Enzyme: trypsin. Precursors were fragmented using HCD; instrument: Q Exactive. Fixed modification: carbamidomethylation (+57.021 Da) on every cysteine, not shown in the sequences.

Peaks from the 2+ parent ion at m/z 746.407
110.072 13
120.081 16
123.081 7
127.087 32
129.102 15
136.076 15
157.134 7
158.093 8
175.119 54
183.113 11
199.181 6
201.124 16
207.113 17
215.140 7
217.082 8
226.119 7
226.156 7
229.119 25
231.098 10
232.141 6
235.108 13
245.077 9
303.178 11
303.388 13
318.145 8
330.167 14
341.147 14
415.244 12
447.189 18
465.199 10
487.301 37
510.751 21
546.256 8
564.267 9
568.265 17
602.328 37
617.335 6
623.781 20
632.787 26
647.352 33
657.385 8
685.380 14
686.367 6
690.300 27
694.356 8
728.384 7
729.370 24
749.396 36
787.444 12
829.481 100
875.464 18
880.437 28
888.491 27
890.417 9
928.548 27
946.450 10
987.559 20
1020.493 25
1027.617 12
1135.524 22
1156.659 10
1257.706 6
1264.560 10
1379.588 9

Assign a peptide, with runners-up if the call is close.
1. SFTEVVPGHIHLR	firm, 99%

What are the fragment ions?
110.07 immonium H; 120.08 immonium F; 158.09 y1-NH3; 175.12 y1; 207.11 a2; 235.11 b2; 318.15 b3-H2O; 330.17 int TEV; 415.24 y7(2+); 447.19 b4-H2O; 465.20 b4; 546.26 b5-H2O; 564.27 b5; 829.48 y7; 928.55 y8; 1027.62 y9; 1156.66 y10; 1257.71 y11

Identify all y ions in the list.
y1, y7, y8, y9, y10 and y11.

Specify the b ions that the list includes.
b2, b4 and b5.

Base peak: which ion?
The peak at m/z 829.481 is y7: the last 7 residues (PGHIHLR), charge 1+.